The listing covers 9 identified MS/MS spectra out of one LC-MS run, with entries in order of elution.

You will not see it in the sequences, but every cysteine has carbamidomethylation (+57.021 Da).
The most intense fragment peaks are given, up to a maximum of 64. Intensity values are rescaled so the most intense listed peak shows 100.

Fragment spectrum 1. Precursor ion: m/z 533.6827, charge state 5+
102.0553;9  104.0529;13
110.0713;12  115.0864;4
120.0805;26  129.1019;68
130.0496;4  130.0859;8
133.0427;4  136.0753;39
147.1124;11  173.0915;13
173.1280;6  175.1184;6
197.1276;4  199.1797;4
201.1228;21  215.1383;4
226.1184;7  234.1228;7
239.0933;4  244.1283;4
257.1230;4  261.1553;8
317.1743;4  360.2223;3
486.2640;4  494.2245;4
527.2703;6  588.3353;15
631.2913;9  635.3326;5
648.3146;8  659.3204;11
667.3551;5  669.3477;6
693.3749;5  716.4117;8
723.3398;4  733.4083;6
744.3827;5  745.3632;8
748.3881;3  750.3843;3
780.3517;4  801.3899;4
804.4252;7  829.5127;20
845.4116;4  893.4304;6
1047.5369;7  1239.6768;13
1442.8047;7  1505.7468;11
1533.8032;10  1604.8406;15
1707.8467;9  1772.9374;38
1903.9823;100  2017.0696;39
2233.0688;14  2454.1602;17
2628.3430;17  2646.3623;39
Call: KKMMEIMTREVQTNDLKEVVNK
Estimated probability: 99%
Other candidates: n/a
Mods: none | Share of listed intensity explained: 48% | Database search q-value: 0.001
Annotation: 102.0553 -> immonium E, 104.0529 -> immonium M, 129.1019 -> b2++, 130.0859 -> b3+++, 147.1124 -> y1, 244.1283 -> y2-NH3, 261.1553 -> y2, 360.2223 -> y3, 486.2640 -> internal TREV, 588.3353 -> y5, 631.2913 -> b5-NH3, 635.3326 -> y16+++, 648.3146 -> b5, 744.3827 -> b6-NH3, 829.5127 -> y7, 1505.7468 -> b12, 1772.9374 -> y15, 1903.9823 -> y16, 2017.0696 -> y17

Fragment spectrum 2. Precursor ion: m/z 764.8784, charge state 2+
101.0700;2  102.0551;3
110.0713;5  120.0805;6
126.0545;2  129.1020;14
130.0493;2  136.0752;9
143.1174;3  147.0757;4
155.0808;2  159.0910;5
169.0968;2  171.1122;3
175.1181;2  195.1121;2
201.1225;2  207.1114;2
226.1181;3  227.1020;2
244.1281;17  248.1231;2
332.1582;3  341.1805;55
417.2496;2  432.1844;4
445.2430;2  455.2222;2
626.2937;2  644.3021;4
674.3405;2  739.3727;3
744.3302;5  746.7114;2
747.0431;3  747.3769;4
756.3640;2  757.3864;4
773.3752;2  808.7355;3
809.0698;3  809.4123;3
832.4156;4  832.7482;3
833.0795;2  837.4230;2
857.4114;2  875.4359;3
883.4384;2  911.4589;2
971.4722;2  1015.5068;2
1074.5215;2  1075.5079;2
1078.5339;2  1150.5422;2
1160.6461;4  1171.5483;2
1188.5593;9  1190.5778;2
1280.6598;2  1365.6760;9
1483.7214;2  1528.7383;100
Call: IPAYPAGSPGYNPPQ
Estimated probability: 99%
Other candidates: n/a
Mods: none | Share of listed intensity explained: 64% | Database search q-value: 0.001
Annotation: 101.0700 -> immonium Q, 130.0493 -> y1-NH3, 136.0752 -> immonium Y, 147.0757 -> y1, 226.1181 -> y2-H2O, 227.1020 -> y2-NH3, 244.1281 -> y2, 332.1582 -> internal PAY, 341.1805 -> y3, 417.2496 -> a4, 432.1844 -> internal PGYN, 445.2430 -> b4, 455.2222 -> y4, 626.2937 -> internal PGYNPP, 739.3727 -> b8-H2O, 756.3640 -> prec-NH3++, 757.3864 -> b8, 911.4589 -> b10, 1074.5215 -> b11, 1188.5593 -> b12, 1528.7383 -> prec

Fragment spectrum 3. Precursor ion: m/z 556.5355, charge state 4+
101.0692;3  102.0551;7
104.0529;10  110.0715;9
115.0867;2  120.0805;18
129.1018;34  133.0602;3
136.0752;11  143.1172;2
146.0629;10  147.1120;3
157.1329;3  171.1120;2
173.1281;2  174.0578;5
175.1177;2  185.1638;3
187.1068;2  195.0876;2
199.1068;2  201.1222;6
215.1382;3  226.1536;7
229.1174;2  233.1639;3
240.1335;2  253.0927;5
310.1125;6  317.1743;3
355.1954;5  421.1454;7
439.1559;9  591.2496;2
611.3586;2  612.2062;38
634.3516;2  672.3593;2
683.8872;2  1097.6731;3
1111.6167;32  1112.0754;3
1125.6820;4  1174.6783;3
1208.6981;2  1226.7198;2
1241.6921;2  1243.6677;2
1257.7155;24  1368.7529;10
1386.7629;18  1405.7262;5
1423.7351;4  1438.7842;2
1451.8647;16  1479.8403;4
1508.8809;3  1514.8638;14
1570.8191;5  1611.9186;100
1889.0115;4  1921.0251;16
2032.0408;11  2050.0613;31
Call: (+42.01)-MEGHDPKEPEQLRKLFIGG
Estimated probability: 90%
Other candidates: n/a
Mods: acetylation on the N-terminus | Share of listed intensity explained: 65% | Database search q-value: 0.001
Annotation: 101.0692 -> immonium Q, 102.0551 -> immonium E, 104.0529 -> immonium M, 110.0715 -> immonium H, 120.0805 -> immonium F, 133.0602 -> y2, 143.1172 -> internal IG-CO, 146.0629 -> a1, 171.1120 -> internal IG, 174.0578 -> b1, 195.0876 -> internal GH, 226.1536 -> internal PK, 253.0927 -> internal HD, 310.1125 -> internal GHD, 355.1954 -> internal PKE, 439.1559 -> internal EGHD, 612.2062 -> b5, 1257.7155 -> y11, 1368.7529 -> y12-H2O, 1386.7629 -> y12, 1514.8638 -> y13, 1611.9186 -> y14, 1921.0251 -> y17, 2032.0408 -> y18-H2O, 2050.0613 -> y18

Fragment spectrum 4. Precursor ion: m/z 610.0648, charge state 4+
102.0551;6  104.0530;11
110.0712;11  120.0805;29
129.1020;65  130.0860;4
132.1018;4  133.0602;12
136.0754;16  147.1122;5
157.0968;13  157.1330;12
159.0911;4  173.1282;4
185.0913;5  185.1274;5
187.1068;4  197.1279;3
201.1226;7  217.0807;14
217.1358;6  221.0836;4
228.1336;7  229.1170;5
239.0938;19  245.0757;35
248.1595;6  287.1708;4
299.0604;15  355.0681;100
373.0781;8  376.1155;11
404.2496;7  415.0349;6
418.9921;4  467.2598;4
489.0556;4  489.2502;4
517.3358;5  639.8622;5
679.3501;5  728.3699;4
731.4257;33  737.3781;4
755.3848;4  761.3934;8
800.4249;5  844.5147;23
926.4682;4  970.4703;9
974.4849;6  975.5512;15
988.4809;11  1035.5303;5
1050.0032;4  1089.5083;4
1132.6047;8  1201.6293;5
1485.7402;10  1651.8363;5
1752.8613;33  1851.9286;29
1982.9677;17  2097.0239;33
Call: GVAINMVTEEDKRTLRDIETF
Estimated probability: 90%
Other candidates: n/a
Mods: none | Share of listed intensity explained: 35% | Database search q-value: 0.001
Annotation: 102.0551 -> immonium E, 104.0530 -> immonium M, 120.0805 -> immonium F, 129.1020 -> a2, 157.0968 -> b2, 228.1336 -> b3, 489.2502 -> y8-NH3++, 639.8622 -> y10++, 737.3781 -> y18+++, 926.4682 -> y15++, 1132.6047 -> y9-H2O, 1651.8363 -> y13, 1752.8613 -> y14, 1851.9286 -> y15, 1982.9677 -> y16, 2097.0239 -> y17

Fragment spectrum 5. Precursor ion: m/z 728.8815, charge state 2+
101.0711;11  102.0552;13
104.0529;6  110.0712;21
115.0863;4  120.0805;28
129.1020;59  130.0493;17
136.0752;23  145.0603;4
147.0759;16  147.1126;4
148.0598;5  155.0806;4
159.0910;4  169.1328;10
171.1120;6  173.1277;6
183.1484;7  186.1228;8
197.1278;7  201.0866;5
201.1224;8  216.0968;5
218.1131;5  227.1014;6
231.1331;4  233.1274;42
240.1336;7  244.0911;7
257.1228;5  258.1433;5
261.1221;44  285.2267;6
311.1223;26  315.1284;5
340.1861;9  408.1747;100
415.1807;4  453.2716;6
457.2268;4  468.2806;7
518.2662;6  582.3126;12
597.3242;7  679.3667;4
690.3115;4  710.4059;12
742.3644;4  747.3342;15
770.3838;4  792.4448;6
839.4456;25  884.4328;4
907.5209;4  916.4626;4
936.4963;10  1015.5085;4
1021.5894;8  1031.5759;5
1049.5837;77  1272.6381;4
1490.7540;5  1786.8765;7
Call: KEPELLEPIPYE
Estimated probability: 99%
Other candidates: n/a
Mods: none | Share of listed intensity explained: 46% | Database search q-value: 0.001
Annotation: 102.0552 -> immonium E, 130.0493 -> y1-H2O, 136.0752 -> immonium Y, 148.0598 -> y1, 240.1336 -> b2-H2O, 258.1433 -> b2, 311.1223 -> y2, 340.1861 -> internal PEL, 408.1747 -> y3, 453.2716 -> internal PELL, 582.3126 -> internal PELLE, 597.3242 -> b5, 679.3667 -> internal PELLEP, 710.4059 -> b6, 839.4456 -> b7, 936.4963 -> b8, 1021.5894 -> a9, 1031.5759 -> b9-H2O, 1049.5837 -> b9

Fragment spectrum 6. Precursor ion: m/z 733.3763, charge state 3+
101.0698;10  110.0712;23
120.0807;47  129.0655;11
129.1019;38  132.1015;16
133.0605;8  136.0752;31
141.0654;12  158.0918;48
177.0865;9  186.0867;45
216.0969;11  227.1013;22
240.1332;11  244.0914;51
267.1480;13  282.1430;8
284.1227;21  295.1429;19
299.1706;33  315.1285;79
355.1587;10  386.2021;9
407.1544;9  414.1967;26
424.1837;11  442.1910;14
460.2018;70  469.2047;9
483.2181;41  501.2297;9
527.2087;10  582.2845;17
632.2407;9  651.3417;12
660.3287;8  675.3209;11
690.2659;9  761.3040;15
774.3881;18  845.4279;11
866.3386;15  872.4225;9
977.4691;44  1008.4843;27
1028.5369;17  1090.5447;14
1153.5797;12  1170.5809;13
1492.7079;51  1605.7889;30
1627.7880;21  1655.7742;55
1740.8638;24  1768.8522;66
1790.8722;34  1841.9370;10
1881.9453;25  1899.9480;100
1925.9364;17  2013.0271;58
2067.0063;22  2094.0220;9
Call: NALGGADRLTSNPLASHDYIL
Estimated probability: 90%
Other candidates: n/a
Mods: none | Share of listed intensity explained: 37% | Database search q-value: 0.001
Annotation: 110.0712 -> immonium H, 132.1015 -> y1, 136.0752 -> immonium Y, 158.0918 -> a2, 186.0867 -> b2, 244.0914 -> internal GAD, 282.1430 -> b3-NH3, 299.1706 -> b3, 660.3287 -> y5, 977.4691 -> b19++, 1028.5369 -> y9, 1170.5809 -> b12, 1790.8722 -> b18, 1881.9453 -> y18-H2O, 1899.9480 -> y18, 2013.0271 -> y19, 2067.0063 -> b20

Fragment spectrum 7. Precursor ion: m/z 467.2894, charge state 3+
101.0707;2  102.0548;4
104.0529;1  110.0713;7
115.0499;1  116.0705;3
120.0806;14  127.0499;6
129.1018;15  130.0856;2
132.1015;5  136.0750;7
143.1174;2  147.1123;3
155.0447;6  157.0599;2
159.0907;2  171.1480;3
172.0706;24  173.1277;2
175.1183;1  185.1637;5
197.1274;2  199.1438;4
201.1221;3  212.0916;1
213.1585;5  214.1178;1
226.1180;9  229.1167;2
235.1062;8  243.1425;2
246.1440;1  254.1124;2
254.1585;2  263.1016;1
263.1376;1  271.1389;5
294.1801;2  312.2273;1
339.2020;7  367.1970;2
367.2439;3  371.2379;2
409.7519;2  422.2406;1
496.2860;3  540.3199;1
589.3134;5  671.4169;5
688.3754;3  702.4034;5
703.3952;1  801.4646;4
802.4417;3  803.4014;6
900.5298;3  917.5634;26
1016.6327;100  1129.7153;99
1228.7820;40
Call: GNVLVVVLARRFG
Estimated probability: 90%
Other candidates: n/a
Mods: none | Share of listed intensity explained: 72% | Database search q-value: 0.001
Annotation: 120.0806 -> immonium F, 155.0447 -> b2-NH3, 171.1480 -> internal VV-CO, 172.0706 -> b2, 185.1637 -> internal VL-CO, 199.1438 -> internal VV, 213.1585 -> internal VL, 214.1178 -> internal NV, 243.1425 -> a3, 254.1124 -> b3-NH3, 271.1389 -> b3, 312.2273 -> internal VLV, 367.1970 -> b4-NH3, 409.7519 -> y7++, 589.3134 -> y5-NH3, 702.4034 -> y6-NH3, 801.4646 -> y7-NH3, 900.5298 -> y8-NH3, 917.5634 -> y8, 1016.6327 -> y9, 1129.7153 -> y10, 1228.7820 -> y11

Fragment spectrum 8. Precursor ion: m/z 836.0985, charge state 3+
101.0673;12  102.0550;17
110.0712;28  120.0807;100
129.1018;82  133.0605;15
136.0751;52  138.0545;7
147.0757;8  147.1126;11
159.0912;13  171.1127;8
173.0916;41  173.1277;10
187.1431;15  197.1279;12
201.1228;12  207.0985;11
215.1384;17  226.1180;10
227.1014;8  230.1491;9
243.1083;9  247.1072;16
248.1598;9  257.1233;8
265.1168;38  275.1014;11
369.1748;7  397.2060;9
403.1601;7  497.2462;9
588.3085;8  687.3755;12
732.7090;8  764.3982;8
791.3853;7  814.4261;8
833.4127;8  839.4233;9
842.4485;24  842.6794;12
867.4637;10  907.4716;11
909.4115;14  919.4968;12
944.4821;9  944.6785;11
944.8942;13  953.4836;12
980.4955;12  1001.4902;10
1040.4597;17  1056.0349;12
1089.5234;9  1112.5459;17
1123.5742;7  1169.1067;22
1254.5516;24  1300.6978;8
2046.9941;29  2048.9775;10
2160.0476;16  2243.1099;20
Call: RNPEPWEMVDPTQPQKLITIN
Estimated probability: 90%
Other candidates: n/a
Mods: none | Share of listed intensity explained: 15% | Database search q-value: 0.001
Annotation: 102.0550 -> immonium E, 133.0605 -> y1, 159.0912 -> immonium W, 497.2462 -> b4, 909.4115 -> b7, 1040.4597 -> b8, 1254.5516 -> b10, 2046.9941 -> b17, 2243.1099 -> b19-H2O

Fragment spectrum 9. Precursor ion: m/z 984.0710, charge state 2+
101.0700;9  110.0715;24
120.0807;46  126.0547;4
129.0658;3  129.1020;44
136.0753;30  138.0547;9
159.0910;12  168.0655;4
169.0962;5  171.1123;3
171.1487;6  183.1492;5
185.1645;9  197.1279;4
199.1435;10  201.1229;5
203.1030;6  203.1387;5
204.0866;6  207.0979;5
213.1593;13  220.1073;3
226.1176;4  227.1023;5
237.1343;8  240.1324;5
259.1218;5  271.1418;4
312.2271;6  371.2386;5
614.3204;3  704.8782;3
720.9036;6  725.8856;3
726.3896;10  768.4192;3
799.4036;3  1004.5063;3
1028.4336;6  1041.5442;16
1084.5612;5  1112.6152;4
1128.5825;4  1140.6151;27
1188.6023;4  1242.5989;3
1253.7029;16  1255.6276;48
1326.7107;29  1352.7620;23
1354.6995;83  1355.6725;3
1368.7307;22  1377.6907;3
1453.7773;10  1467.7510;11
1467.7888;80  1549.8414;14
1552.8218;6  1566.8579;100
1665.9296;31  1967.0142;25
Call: VDPENFRLLGNVLVVVLA
Estimated probability: 90%
Other candidates: n/a
Mods: none | Share of listed intensity explained: 54% | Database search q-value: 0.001
Annotation: 120.0807 -> immonium F, 171.1123 -> internal LG, 171.1487 -> internal VV-CO, 185.1645 -> internal VL-CO, 199.1435 -> internal VV, 203.1387 -> y2, 213.1593 -> internal VL, 227.1023 -> internal PE, 312.2271 -> internal VLV, 725.8856 -> b13-NH3++, 1084.5612 -> b9, 1255.6276 -> b11, 1326.7107 -> a12, 1354.6995 -> b12, 1467.7888 -> b13, 1549.8414 -> b14-NH3, 1566.8579 -> b14, 1665.9296 -> b15

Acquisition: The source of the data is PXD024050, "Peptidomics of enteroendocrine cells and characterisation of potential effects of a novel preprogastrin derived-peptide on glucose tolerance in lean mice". Source organism: Mus musculus. No protease digestion was performed before the peptides were measured. MS/MS acquired on Q Exactive.